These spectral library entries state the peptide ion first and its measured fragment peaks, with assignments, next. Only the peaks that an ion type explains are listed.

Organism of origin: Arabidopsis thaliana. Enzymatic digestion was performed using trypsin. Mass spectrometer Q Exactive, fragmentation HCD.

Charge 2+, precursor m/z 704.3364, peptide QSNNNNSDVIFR
175.119; 18.9 = y1
188.103; 4.9 = a2
198.087; 7.0 = b2-H2O
199.072; 4.3 = b2-NH3
216.098; 8.5 = b2
229.093; 2.7 = internal-NN
305.160; 2.7 = y2-NH3
312.130; 2.4 = b3-H2O
313.114; 3.8 = b3-NH3
322.187; 36.2 = y2
330.141; 2.3 = b3
426.174; 3.2 = b4-H2O
427.156; 3.7 = b4-NH3
435.271; 30.1 = y3
534.340; 16.6 = y4
540.215; 2.2 = b5-H2O
541.201; 5.1 = b5-NH3
588.275; 3.3 = y10-NH3 2+
596.790; 3.3 = y10 2+
649.366; 12.1 = y5
655.240; 3.3 = b6-NH3
695.329; 100.0 = precursor-H2O 2+
736.399; 21.1 = y6
742.274; 2.6 = b7-NH3
833.418; 4.9 = y7-NH3
850.442; 23.6 = y7
856.320; 2.1 = b8-H2O
857.307; 3.2 = b8-NH3
947.457; 4.3 = y8-NH3
956.371; 3.8 = b9-NH3
964.485; 19.5 = y8
1061.499; 3.7 = y9-NH3
1078.528; 11.1 = y9
1175.539; 2.7 = y10-NH3
1192.571; 17.0 = y10
1279.599; 6.4 = y11
ID confidence: high, 99%

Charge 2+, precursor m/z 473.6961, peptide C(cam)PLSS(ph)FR
120.081; 2.6 = immonium F
133.043; 50.1 = a1
158.092; 2.3 = y1-NH3
173.128; 2.2 = internal-LS-CO
175.119; 12.0 = y1
183.149; 10.2 = internal-PL-CO
201.123; 3.2 = internal-LS
211.144; 4.4 = internal-PL
230.096; 16.4 = a2
240.080; 5.0 = b2-H2O
258.091; 14.3 = b2
322.187; 32.3 = y2
344.692; 28.9 = y6-H3PO4 2+
345.154; 3.1 = y5 2+
371.175; 45.6 = b3
391.208; 9.7 = y3-H3PO4
393.681; 43.0 = y6 2+
424.708; 100.0 = precursor-H3PO4 2+
464.691; 25.3 = precursor-H2O 2+
478.240; 70.4 = y4-H3PO4
489.185; 8.3 = y3
527.227; 5.0 = b5-H3PO4
576.217; 18.7 = y4
591.324; 53.4 = y5-H3PO4
688.377; 27.6 = y6-H3PO4
689.302; 24.6 = y5
786.354; 13.7 = y6
ID confidence: high, 99%

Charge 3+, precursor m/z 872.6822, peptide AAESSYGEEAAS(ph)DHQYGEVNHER
199.071; 9.1 = internal-ES-H2O
201.087; 13.4 = internal-AE
217.081; 7.8 = internal-ES
272.124; 36.0 = b3
359.156; 20.9 = b4
428.178; 19.6 = b5-H2O
441.219; 8.0 = y3
446.187; 8.1 = b5
555.264; 11.3 = y4
591.241; 11.9 = b6-H2O
634.791; 18.4 = y10 2+
654.329; 8.6 = y5
726.813; 7.6 = y12-H3PO4 2+
762.335; 25.0 = y13-H3PO4 2+
775.806; 12.3 = y12 2+
782.305; 7.6 = y20 3+
797.854; 24.0 = y14-H3PO4 2+
825.321; 16.2 = y21 3+
840.021; 34.0 = precursor-H3PO4 3+
846.844; 17.1 = y14 2+
862.375; 19.5 = y15-H3PO4 2+
862.875; 24.9 = y15-H3PO4 2+ isotope
866.676; 16.1 = precursor-H2O 3+
902.354; 8.5 = y15-H2O 2+
926.898; 16.0 = y16-H3PO4 2+
955.407; 100.0 = y17-H3PO4 2+
975.885; 9.3 = y16 2+
995.388; 7.9 = b10
1003.460; 19.6 = y8
1004.389; 53.5 = y17 2+
1036.939; 66.3 = y18-H3PO4 2+
1080.455; 41.5 = y19-H3PO4 2+
1085.927; 37.3 = y18 2+
1123.972; 53.2 = y20-H3PO4 2+
1129.443; 29.7 = y19 2+
1131.522; 12.4 = y9
1172.960; 38.5 = y20 2+
1188.495; 15.4 = y21-H3PO4 2+
1237.471; 8.4 = y21 2+
1268.580; 14.7 = y10
ID confidence: high, 99%

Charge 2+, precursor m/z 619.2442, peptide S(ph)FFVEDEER
175.119; 9.2 = y1
217.097; 11.5 = b2-H3PO4
219.149; 8.7 = internal-FV-CO
247.144; 4.3 = internal-FV
287.079; 11.9 = a2
304.162; 8.6 = y2
315.074; 9.8 = b2
364.165; 71.0 = b3-H3PO4
388.675; 1.7 = y6 2+
433.205; 9.5 = y3
434.148; 3.6 = a3
462.143; 18.0 = b3
462.207; 6.3 = y7 2+
463.234; 6.5 = b4-H3PO4
548.231; 16.6 = y4
570.253; 90.4 = precursor-H3PO4 2+
592.275; 4.2 = b5-H3PO4
659.263; 4.4 = y5-H2O
677.274; 59.0 = y5
707.302; 1.8 = b6-H3PO4
776.341; 100.0 = y6
836.346; 1.4 = b7-H3PO4
923.410; 40.9 = y7
1070.483; 3.6 = y8
ID confidence: high, 99%

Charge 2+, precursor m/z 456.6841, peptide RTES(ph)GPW
159.092; 9.5 = immonium W
205.097; 2.9 = y1
257.124; 7.5 = b5-H3PO4 2+
258.156; 2.0 = b2
284.139; 2.8 = y2-H2O
302.150; 17.7 = y2
305.651; 16.6 = b6-H3PO4 2+
387.199; 2.7 = b3
407.696; 12.1 = precursor-H3PO4 2+
447.678; 1.6 = precursor-H2O 2+
513.241; 100.0 = b5-H3PO4
610.294; 6.0 = b6-H3PO4
611.218; 13.8 = b5
708.268; 2.9 = b6
ID confidence: high, 98%